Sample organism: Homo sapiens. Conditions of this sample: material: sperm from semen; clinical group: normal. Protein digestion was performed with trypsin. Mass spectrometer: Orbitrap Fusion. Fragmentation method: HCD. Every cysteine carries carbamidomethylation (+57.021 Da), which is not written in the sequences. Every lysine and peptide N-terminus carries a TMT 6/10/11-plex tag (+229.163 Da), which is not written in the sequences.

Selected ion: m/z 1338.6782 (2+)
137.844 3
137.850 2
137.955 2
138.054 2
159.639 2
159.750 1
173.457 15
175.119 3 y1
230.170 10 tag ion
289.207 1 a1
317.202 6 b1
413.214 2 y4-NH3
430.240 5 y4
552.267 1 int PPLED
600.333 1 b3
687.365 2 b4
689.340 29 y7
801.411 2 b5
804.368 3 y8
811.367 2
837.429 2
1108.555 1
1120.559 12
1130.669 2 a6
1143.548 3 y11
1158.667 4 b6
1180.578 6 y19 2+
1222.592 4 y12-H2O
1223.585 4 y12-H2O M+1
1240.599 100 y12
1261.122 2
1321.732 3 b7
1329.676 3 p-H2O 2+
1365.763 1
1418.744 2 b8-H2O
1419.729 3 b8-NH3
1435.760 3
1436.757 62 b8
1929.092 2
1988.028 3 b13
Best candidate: SPWSNKYDPPLEDGAMPSAR
How sure: 0.99
Monoisotopic mass: 2675.3419 Da
Mass error: -0.0 ppm
Bond coverage: 12 of 19
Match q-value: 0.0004
From protein: F-actin-capping protein subunit beta (CAPZB, P47756)
Residues: 73-92
Taxon: Homo sapiens
Residues the ladder does not order: P2-W3, P10-E12, G14-M16, P17-A19